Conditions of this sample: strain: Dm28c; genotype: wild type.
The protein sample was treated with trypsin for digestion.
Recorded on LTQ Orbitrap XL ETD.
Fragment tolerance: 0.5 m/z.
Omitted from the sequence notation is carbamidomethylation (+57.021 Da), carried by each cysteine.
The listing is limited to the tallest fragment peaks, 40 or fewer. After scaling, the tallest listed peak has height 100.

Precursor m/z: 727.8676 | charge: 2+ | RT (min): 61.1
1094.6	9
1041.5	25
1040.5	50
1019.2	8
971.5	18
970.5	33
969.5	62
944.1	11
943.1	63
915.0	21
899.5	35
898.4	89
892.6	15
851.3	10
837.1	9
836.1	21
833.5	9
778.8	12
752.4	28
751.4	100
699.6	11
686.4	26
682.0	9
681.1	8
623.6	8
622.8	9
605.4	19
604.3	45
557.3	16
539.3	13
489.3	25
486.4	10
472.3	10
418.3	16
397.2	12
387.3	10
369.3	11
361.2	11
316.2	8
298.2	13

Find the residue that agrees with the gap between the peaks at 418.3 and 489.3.
The observed gap, 71.0, agrees with the residue mass of alanine (A), 71.0.

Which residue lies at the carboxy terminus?
Arginine, written R.

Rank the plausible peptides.
VDTVAAFFDAGSVR - near certain

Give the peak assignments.
b3-H2O = 298.2, b3 = 316.2, y3 = 361.2, a4 = 387.3, b4-H2O = 397.2, y4 = 418.3, y5-NH3 = 472.3, b5 = 486.4, y5 = 489.3, b6-H2O = 539.3, b6 = 557.3, y6 = 604.3, y6 13C = 605.4, b7-H2O = 686.4, y7 = 751.4, y7 13C = 752.4, b8-H2O = 833.5, b8 = 851.3, y8 = 898.4, y8 13C = 899.5, y9 = 969.5, y9 13C = 970.5, y10 = 1040.5, y10 13C = 1041.5, b11 = 1094.6